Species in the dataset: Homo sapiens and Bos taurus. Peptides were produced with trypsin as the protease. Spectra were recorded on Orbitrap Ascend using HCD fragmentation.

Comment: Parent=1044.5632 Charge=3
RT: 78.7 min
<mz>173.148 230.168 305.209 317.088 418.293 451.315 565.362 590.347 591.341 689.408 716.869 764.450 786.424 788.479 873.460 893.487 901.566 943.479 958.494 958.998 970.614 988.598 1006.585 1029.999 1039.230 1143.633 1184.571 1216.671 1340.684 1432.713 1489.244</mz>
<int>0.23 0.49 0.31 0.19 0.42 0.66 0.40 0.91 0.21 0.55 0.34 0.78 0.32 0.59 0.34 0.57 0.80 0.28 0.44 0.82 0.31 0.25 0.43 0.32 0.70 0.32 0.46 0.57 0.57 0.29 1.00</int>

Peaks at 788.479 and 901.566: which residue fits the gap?
Subtraction gives 113.087, which matches the residue mass of leucine or isoleucine (L/I) (113.084).

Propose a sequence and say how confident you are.
1. (+304.21)-IGDVVLSIDGINAQGMTHLEAQNK(+304.21) (99%)

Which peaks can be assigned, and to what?
* 305.209 = intact tag
* 418.293 = b1
* 451.315 = y1
* 565.362 = y2
* 590.347 = b3
* 689.408 = b4
* 716.869 = y10++
* 764.450 = y4
* 788.479 = b5
* 873.460 = y13++
* 893.487 = y5
* 901.566 = b6
* 958.494 = y15++
* 958.998 = y15++ isotope
* 988.598 = b7
* 1006.585 = y6
* 1143.633 = y7

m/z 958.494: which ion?
That's y15++ at m/z 958.494, in other words the last 15 residues (GINAQGMTHLEAQNK), charge 2+.

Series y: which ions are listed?
y1, y2, y4, y5, y6, y7, y10, y13 and y15.

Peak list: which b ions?
b1, b3, b4, b5, b6 and b7.